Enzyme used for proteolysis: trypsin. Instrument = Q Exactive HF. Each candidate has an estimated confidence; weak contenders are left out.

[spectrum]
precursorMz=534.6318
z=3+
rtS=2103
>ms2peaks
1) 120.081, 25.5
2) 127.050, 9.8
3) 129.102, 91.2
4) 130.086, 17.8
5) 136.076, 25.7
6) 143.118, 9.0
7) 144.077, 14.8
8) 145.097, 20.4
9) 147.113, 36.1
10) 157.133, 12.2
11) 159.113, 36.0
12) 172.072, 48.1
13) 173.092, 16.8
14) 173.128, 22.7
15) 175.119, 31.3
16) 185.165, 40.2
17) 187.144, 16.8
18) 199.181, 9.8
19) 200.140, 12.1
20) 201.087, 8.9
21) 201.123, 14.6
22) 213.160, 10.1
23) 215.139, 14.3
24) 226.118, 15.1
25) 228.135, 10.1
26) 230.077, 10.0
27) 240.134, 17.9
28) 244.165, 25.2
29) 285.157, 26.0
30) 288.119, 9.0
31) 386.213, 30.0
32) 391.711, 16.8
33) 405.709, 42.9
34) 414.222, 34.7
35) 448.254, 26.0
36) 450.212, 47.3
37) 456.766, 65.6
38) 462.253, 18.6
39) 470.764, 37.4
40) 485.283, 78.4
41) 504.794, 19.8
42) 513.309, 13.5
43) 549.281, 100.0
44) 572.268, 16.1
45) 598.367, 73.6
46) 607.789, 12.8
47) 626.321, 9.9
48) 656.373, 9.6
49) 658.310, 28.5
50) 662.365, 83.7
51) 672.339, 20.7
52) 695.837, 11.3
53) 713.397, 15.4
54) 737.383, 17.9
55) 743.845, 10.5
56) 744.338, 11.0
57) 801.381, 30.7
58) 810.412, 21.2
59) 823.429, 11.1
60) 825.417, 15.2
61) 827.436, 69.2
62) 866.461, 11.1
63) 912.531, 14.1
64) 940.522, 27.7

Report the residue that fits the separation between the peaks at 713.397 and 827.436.
The separation is 114.039, consistent with asparagine (N) at residue mass 114.043.

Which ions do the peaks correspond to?
175.12 = y1, 450.21 = y3, 549.28 = y4, 662.37 = y5, 656.37 = b5, 713.40 = b6, 827.44 = b7, 414.22 = b7(2+), 940.52 = b8, 470.76 = b8(2+), 386.21 = y3-64, 485.28 = y4-64, 598.37 = y5-64, 810.41 = b7-17, 405.71 = b7-17(2+), 462.25 = b8-17(2+), 912.53 = a8

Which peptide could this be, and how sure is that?
KREELGNILVQM[Oxidation]R (confident, 99%)
Probably mixed in: NGITADNIESM[Oxidation]YKK/3 at m/z 533.93, with 147.11 = y1, 172.07 = b2, 285.16 = b3, 572.27 = b6, 672.34 = y5, 801.38 = y6